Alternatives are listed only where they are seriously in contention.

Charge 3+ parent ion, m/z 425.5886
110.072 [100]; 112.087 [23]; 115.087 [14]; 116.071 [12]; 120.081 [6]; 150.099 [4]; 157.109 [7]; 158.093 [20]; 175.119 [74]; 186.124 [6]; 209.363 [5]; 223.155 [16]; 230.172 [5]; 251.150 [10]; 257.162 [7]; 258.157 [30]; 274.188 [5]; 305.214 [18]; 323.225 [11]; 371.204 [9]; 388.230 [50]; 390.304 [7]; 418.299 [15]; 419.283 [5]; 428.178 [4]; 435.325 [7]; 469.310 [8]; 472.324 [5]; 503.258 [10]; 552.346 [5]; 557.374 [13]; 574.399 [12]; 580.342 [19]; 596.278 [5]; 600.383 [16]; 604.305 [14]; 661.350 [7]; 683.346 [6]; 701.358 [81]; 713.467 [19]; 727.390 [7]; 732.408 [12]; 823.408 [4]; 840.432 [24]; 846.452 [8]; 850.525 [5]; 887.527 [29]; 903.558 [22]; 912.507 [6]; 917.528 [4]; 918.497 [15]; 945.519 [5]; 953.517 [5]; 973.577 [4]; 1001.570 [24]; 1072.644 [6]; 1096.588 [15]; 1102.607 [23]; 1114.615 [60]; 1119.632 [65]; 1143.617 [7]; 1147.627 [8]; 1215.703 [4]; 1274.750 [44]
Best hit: [TMTpro]-LRPTDNVR, 99%
PTMs: a TMTpro tag on the N-terminus
Intensity explained: 46%
Precursor neutral mass: 1273.744 Da
Residues the ladder does not order: none
Peaks accounted for:
- y1, 175.119
- y2, 274.188
- y3, 388.230
- y4, 503.258
- y5, 604.305
- y6, 701.358
- b1, 418.299
- b2, 574.399
- b5, 887.527
- b6, 1001.570
- y1-18, 157.109
- y1-17, 158.093
- y2-17, 257.162
- y3-17, 371.204
- y6-18, 683.346
- y7-17, 840.432
- b2-17, 557.374
- a1, 390.304
- a6, 973.577
- prec, 1274.750
- int PTDN, 428.178
- imm R-17, 112.087
- intact tag, 305.214

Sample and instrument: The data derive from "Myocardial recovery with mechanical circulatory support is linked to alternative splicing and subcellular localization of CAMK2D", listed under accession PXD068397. The material is from Homo sapiens. Heart tissue reduced/alkylated (TCEP, chloroacetamide), SP3 Lys-C/trypsin digestion, TiO2 then Fe-NTA phosphopeptide enrichment, TMTpro labelling, high-pH reversed-phase fractionation into 12 fractions, nanoLC C18 on Q Exactive HF-X, DDA top15 HCD. The sample was digested using trypsin. The instrument was Q Exactive HF-X. Note that fragments of known charge are reported as if singly charged.